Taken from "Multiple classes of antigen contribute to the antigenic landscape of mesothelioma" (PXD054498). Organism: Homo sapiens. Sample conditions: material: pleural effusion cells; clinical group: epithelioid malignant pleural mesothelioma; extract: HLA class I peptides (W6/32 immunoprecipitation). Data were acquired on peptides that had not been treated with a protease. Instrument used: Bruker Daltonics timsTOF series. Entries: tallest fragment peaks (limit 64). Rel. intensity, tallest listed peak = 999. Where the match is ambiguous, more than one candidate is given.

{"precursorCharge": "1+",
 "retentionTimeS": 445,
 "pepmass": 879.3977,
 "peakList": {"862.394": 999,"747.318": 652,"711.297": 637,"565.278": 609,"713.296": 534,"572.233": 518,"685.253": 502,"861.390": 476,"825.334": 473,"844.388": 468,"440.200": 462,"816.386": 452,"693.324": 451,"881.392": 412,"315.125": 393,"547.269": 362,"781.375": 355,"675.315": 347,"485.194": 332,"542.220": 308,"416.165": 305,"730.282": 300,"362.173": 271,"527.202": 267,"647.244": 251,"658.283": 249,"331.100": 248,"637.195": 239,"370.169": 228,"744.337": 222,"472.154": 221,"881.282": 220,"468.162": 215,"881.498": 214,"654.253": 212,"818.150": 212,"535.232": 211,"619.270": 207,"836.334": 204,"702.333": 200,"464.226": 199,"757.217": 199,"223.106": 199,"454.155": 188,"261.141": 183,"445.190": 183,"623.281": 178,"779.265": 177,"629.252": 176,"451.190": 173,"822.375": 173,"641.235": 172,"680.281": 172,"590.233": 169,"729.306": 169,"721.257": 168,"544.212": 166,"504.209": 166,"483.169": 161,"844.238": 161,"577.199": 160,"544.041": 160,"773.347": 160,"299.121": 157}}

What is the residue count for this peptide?
It has 9 residues.

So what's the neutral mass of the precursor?
Multiplying (m/z − 1.00728) by 1 gives a neutral mass of 878.390 Da.

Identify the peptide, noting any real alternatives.
- GEQTSSGTL, very high, 99%

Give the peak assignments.
y5 = 464.23, y6 = 565.28, y7 = 693.32, y8 = 822.38, b3 = 315.13, b4 = 416.17, b6 = 590.23, b7 = 647.24, y6-18 = 547.27, y7-18 = 675.32, b5-18 = 485.19, b6-18 = 572.23, b7-18 = 629.25, b8-18 = 730.28, precursor-18 = 861.39, precursor-17 = 862.39

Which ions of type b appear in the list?
b3, b4, b6 and b7.

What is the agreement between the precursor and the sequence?
The theoretical m/z is 879.4054, which gives an error of -8.8 ppm.